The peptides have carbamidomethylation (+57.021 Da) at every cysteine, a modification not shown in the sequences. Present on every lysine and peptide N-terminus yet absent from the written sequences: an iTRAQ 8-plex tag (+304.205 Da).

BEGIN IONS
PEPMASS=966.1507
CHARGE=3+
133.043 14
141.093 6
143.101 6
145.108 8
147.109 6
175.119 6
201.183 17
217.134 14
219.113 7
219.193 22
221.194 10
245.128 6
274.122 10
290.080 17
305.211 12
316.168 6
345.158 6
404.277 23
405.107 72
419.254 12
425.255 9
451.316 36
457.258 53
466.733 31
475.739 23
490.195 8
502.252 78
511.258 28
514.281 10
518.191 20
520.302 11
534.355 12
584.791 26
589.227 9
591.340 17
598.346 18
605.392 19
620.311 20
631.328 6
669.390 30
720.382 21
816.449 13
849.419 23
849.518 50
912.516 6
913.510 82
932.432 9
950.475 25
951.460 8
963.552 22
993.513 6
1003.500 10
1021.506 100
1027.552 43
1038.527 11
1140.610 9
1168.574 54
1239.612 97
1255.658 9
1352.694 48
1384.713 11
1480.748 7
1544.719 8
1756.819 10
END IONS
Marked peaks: {"imm(C(cam))": 133.043, "internal-PF-CO": 217.134, "internal-AF": 219.113, "internal-PF": 245.128, "internal-IC": 274.122, "internal-CE": 290.080, "whole tag": 305.211, "internal-AIC": 345.158, "internal-CEN[Deamidated]": 405.107, "b(1)": 419.254, "y(1)": 451.316, "y(5)^2": 457.258, "y(6)^2": 514.281, "internal-ICEN[Deamidated]": 518.191, "b(2)": 520.302, "y(2)-CH4SO": 534.355, "b(3)": 591.340, "y(2)": 598.346, "y(3)-CH4SO": 605.392, "y(3)": 669.390, "b(4)": 720.382, "y(4)": 816.449, "b(5)": 849.419, "y(5)": 913.510, "b(6)": 950.475, "y(6)-CH4SO": 963.552, "a(7)": 993.513, "b(7)-H2O": 1003.500, "b(7)": 1021.506, "y(6)": 1027.552, "b(8)": 1168.574, "b(9)": 1239.612, "y(8)": 1255.658, "b(10)": 1352.694, "y(9)": 1384.713, "y(10)": 1544.719}
Assignment: NTAEETAFAICEN[Deamidated]INPFAM[Oxidation]K, fairly confident, 95%
Modifications: deamidation on N13 and oxidation on M19
Molecular formula: C112[13C]14H198N30[15N]2O41S2
Precursor error: +2.0 ppm
Explained intensity: 68%
Bond coverage: 18 of 19
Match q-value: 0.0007
Species: Phaeodactylum tricornutum
Observed mass: 2895.430 Da
Residues the ladder does not order: N13-I14

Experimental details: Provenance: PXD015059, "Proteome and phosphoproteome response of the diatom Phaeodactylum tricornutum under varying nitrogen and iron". The biological source of the sample is Phaeodactylum tricornutum. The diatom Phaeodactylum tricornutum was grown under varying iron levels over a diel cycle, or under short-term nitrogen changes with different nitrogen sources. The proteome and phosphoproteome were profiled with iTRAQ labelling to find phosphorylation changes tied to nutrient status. Sample details: material: cells. The sample was digested using trypsin. Instrument used: LTQ Orbitrap Velos.